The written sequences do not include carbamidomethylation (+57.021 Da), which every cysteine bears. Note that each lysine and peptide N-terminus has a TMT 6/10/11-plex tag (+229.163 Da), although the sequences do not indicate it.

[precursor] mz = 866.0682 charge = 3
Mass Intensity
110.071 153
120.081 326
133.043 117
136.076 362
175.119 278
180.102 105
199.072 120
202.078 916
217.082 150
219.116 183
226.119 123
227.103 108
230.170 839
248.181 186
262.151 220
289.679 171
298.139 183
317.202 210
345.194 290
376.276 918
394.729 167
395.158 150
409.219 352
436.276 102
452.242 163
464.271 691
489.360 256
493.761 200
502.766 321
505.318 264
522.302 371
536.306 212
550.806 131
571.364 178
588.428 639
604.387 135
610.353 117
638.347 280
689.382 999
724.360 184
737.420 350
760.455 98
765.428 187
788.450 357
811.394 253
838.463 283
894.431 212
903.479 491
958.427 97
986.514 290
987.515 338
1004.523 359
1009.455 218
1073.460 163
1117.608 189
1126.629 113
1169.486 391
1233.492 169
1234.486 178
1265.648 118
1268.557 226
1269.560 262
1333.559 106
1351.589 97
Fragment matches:
- imm F, 120.081
- imm C(cam), 133.043
- y1, 175.119
- whole tag, 230.170
- y2, 262.151
- b1, 317.202
- y3, 409.219
- a2, 436.276
- b2, 464.271
- y4, 522.302
- y6, 724.360
- y7, 811.394
- y8-CH4SO, 894.431
- b6, 903.479
- y8, 958.427
- b7-H2O, 986.514
- b7-H2O isotope, 987.515
- b7, 1004.523
- y9-CH4SO, 1009.455
- y9, 1073.460
- b8, 1117.608
- y10-CH4SO, 1169.486
- y10, 1233.492
- y10 isotope, 1234.486
- y11-CH4SO, 1268.557
- y11-CH4SO isotope, 1269.560
Top hit: SFPEVNTLM(+15.99)VCDM(+15.99)SSDIFSR
Estimated probability: 0.99
Chemical formula: C107[13C]4H175N26[15N]O38S3; Error: -1.2 ppm; Bonds covered: 14 of 19; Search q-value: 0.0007; Source protein: Phosphoserine aminotransferase (serC, A0A0N0ZVB0); Precursor neutral mass: 2595.183 Da; Residues the ladder does not order: P3-N6, M9-V10, S15-D16

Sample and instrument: The sample was taken from Chryseobacterium sp. P567. The proteins underwent trypsin digestion. Setup: Orbitrap Exploris 480, HCD.